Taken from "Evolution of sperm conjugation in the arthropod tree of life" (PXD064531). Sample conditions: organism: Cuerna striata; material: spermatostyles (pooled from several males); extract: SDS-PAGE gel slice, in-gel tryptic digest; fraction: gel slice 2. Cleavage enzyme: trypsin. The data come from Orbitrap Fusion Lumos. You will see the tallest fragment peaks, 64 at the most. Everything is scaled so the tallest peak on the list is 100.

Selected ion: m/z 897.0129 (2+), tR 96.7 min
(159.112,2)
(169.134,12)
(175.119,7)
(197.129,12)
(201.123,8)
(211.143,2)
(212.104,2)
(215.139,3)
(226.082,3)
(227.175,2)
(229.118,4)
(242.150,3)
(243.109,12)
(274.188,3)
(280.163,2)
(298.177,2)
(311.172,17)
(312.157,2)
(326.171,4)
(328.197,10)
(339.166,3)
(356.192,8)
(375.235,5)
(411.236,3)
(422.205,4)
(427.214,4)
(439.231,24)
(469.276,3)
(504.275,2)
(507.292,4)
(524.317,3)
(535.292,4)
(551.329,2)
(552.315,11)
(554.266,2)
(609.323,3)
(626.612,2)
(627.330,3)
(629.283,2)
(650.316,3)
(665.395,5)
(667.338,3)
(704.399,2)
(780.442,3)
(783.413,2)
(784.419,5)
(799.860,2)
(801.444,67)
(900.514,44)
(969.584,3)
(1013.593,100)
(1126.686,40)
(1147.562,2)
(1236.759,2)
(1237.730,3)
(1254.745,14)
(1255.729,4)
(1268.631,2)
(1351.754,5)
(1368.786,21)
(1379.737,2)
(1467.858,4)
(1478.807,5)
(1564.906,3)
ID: DIPVNQIIVPTVETVR (99%)
Formula: C80H137N21O25; Precursor error: +1.0 ppm; Matched intensity: 84%; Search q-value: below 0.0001; Source protein: AAA+ ATPase domain-containing protein (g.36594, A0A1B6F584); Observed mass: 1792.011 Da; Residues the ladder does not order: D1-I2, T11-V12
Ions assigned: 169.134 -> int PV-CO; 175.119 -> y1; 197.129 -> int PV; 201.123 -> a2; 211.143 -> int IP; 227.175 -> int II; 229.118 -> b2; 242.150 -> int QI; 243.109 -> int NQ; 274.188 -> y2; 298.177 -> a3; 311.172 -> int PVN; 326.171 -> b3; 356.192 -> int NQI; 375.235 -> y3; 439.231 -> int PVNQ; 469.276 -> int NQII; 504.275 -> y4; 552.315 -> int PVNQI; 650.316 -> b6-NH3; 665.395 -> int PVNQII; 667.338 -> b6; 704.399 -> y6; 784.419 -> y7-NH3; 801.444 -> y7; 900.514 -> y8; 1013.593 -> y9; 1126.686 -> y10; 1237.730 -> y11-NH3; 1254.745 -> y11; 1351.754 -> y12-NH3; 1368.786 -> y12; 1467.858 -> y13; 1564.906 -> y14